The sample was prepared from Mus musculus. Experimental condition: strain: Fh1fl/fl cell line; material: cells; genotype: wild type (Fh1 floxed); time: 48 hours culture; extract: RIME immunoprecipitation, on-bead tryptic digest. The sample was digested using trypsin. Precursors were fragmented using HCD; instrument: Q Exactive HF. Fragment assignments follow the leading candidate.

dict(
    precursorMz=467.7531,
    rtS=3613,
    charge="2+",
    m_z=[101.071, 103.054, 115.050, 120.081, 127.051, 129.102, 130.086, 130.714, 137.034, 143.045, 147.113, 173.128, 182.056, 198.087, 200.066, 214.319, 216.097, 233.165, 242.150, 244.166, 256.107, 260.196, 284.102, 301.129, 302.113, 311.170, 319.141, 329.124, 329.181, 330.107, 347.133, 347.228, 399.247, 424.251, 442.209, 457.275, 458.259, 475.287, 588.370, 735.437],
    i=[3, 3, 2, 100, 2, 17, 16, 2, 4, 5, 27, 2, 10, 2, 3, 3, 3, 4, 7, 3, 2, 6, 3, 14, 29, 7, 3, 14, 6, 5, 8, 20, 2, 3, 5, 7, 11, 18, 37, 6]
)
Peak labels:
| m/z | ion |
|---|---|
| 147.11 | y1+ |
| 260.20 | y2+ |
| 347.23 | y3+ |
| 475.29 | y4+ |
| 588.37 | y5+ |
| 735.44 | y6+ |
| 143.05 | b1+ |
| 200.07 | b2+ |
| 347.13 | b3+ |
| 129.10 | y1-H2O+ |
| 130.09 | y1-NH3+ |
| 457.28 | y4-H2O+ |
| 458.26 | y4-NH3+ |
| 182.06 | b2-H2O+ |
| 329.12 | b3-H2O+ |
| 330.11 | b3-NH3+ |
| 442.21 | b4-H2O+ |
| 115.05 | a1+ |
| 319.14 | a3+ |
| 198.09 | internal QS-H2O |
| 216.10 | internal QS |
| 242.15 | internal IQ |
| 311.17 | internal IQS-H2O |
| 329.18 | internal IQS |
| 101.07 | imm. Q |
| 120.08 | imm. F |
Ranking:
#1 [Formyl]-NGFIQSLK - 80%
Observed mass: 933.492 Da